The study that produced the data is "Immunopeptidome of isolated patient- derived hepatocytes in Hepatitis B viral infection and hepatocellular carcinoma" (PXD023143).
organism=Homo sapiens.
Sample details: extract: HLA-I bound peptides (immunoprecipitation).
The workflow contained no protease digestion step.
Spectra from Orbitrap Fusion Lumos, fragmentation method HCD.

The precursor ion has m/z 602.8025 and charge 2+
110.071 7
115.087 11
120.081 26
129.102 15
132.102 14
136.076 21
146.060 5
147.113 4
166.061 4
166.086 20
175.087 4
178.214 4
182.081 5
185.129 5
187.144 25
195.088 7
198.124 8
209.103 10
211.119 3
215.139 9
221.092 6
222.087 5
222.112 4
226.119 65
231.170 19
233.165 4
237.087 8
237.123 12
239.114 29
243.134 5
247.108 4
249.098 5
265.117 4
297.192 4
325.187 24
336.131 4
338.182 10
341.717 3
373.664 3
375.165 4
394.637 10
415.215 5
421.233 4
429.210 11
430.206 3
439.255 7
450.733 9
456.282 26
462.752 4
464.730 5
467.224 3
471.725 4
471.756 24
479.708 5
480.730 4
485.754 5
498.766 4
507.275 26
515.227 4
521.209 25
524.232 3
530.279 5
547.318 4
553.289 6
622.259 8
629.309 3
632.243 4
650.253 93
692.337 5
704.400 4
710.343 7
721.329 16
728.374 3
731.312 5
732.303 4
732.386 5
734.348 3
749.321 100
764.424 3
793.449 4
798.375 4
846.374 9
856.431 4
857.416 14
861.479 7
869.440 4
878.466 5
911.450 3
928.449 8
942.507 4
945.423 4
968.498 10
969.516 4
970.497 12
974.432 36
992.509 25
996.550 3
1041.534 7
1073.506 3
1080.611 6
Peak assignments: {"110.07": "imm. H", "132.10": "y1", "231.17": "y2", "249.10": "b2", "325.19": "int. VPQ", "336.13": "b3", "375.17": "b7++", "439.26": "y4-NH3", "456.28": "y4", "521.21": "b5", "622.26": "a6", "632.24": "b6-H2O", "650.25": "b6", "721.33": "a7", "731.31": "b7-H2O", "749.32": "b7", "846.37": "b8", "974.43": "b9", "1073.51": "b10"}
Candidate sequences:
#1 [Gln->pyro-Glu]-QHSGQEVPQVL - high
Modifications: cyclisation to pyroglutamate on the N-terminus | Theoretical neutral mass: 1203.5884 Da | Error: +1.7 ppm | Share of listed intensity explained: 38% | Cleavages seen: 8 of 10 | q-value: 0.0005 | Protein match: Rho GTPase-activating protein 30 (ARHGAP30, Q7Z6I6) | Location: 27-37 | Order taken from the database: Q1-H2, G4-Q5